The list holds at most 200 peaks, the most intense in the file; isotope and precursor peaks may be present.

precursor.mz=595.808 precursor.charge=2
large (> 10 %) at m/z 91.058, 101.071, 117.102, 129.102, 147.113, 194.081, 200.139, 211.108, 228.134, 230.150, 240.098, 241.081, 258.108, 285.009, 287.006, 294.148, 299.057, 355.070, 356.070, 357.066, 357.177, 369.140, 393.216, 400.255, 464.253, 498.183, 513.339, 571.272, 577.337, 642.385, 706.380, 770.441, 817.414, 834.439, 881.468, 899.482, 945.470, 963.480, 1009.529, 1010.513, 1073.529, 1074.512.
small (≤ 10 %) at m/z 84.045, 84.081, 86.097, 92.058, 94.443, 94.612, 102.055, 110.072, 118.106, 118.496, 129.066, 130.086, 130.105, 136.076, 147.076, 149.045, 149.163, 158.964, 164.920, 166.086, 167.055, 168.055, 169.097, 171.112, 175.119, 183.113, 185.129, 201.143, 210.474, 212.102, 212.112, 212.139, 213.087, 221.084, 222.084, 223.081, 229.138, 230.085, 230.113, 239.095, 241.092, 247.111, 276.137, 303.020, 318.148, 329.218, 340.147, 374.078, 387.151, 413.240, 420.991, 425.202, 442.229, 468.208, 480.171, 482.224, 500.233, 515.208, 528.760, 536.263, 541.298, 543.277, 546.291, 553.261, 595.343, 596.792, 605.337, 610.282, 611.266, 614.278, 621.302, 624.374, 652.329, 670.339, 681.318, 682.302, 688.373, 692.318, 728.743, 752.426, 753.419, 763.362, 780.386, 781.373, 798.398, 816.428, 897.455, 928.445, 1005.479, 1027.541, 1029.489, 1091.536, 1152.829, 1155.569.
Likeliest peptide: VQEQELAVM[Oxidation]K (high)
Molecular formula: C50H87N13O18S | Intensity explained: 65% | Backbone bonds with an ion: 9 of 9 | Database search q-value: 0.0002 | Species: Nitrososphaera viennensis | Order not shown by the fragments: none
Assigned peaks: 147.113 y1, 294.148 y2, 393.216 y3, 464.253 y4, 577.337 y5, 706.380 y6, 834.439 y7, 963.480 y8, 1091.536 y9, 228.134 b2, 357.177 b3, 614.278 b5, 798.398 b7, 129.102 y1-H2O, 130.086 y1-NH3, 230.150 y2-CH4SO, 276.137 y2-H2O, 329.218 y3-CH4SO, 400.255 y4-CH4SO, 513.339 y5-CH4SO, 642.385 y6-CH4SO, 688.373 y6-H2O, 770.441 y7-CH4SO, 816.428 y7-H2O, 817.414 y7-NH3, 899.482 y8-CH4SO, 945.470 y8-H2O, 1027.541 y9-CH4SO, 1073.529 y9-H2O, 1074.512 y9-NH3, 211.108 b2-NH3, 340.147 b3-NH3, 468.208 b4-NH3, 780.386 b7-H2O, 781.373 b7-NH3, 200.139 a2, 171.112 AV internal, 185.129 LA internal, 230.113 QE-CO internal, 240.098 QE-H2O internal, 247.111 VM[Oxidation] internal, 258.108 QE internal, 318.148 AVM[Oxidation] internal, 369.140 EQE-H2O internal, 387.151 EQE internal, 413.240 ELAV internal, 442.229 QELA internal, 500.233 EQEL internal, 515.208 QEQE internal, 84.045 immonium E-H2O, 84.081 immonium K-NH3, 86.097 immonium L/I, 101.071 immonium Q, 102.055 immonium E, 130.105 y1-H2O M+1, 201.143 a2 M+1, 212.112 b2-NH3 M+1, 229.138 b2 M+1

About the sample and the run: Sample: Nitrososphaera viennensis EN76. Sample conditions: strain: EN76; material: membrane fraction; medium: freshwater medium with ammonium chloride and pyruvate; setting: continuous bioreactor culture; extract: n-dodecyl-beta-D-maltoside solubilised membrane proteins, gel bands. The digest was prepared with trypsin. The experiment used Q Exactive HF as its mass spectrometer. Charge deconvolution was applied to those fragments whose charge was readable.